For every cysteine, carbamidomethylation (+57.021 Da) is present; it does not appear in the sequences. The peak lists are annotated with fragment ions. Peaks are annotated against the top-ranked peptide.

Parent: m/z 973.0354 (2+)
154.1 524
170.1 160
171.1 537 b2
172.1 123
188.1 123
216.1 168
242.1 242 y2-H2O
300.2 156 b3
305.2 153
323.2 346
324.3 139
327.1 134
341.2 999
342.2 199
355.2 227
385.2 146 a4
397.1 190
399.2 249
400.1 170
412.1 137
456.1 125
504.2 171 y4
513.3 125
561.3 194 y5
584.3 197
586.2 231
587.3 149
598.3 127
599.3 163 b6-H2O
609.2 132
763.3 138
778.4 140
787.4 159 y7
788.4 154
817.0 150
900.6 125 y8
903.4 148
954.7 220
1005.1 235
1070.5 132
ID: GLEIGM[+15.9949]AHGYLLLGPFLK
Certainty: probable, 90%
Other possibilities: none close
PTMs: oxidation on M6
Monoisotopic mass: 1944.0543 Da
Bonds covered: 6 of 17
Protein: Photosystem I reaction center subunit XI (Tery_2485, Q111Y1)
Residues: 417-434
Organism: Trichodesmium erythraeum

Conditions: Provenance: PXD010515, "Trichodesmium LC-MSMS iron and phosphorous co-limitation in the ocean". The sample is from Trichodesmium erythraeum IMS101. Sample details: strain: IMS101. The protease used was trypsin. Instrument | Orbitrap Fusion. Expect fragment mass errors of up to 0.5 m/z.